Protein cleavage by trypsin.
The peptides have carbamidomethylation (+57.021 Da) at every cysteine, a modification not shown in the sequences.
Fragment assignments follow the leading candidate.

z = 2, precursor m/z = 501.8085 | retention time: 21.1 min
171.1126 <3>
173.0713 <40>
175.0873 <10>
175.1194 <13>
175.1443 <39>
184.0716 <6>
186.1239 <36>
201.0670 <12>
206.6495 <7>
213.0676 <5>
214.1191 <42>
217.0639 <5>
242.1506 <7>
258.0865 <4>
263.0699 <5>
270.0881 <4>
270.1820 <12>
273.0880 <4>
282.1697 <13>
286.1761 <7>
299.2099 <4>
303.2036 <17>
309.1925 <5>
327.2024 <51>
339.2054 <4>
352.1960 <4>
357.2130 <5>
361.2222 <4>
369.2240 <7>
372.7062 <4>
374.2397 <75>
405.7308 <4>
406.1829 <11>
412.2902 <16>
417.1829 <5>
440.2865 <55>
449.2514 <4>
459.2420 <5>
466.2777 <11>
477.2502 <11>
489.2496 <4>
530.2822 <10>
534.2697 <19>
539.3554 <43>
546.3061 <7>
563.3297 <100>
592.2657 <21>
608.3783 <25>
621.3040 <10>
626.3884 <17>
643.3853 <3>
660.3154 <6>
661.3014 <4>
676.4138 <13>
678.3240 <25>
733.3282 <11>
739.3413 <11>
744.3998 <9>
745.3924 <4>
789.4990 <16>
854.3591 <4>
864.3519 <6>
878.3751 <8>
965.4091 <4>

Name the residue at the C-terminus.
Residue: arginine (R).

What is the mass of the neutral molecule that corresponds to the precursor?
1001.602 Da, found by subtracting 1.00728 from the m/z and multiplying the difference by 2.

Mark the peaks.
563.3297 y5
440.2865 b4
327.2024 b3
214.1191 b2
186.1239 a2
789.4990 y7
412.2902 a4
676.4138 y6
175.1194 y1
282.1697 y5²⁺
466.2777 y4
369.2240 y3
546.3061 y5-NH3
309.1925 b3-H2O
352.1960 y3-NH3
449.2514 y4-NH3
299.2099 a3

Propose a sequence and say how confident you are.
NVLIPPPPR
Assignment confidence: confident, 99%

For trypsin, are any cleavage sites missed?
The peptide contains none.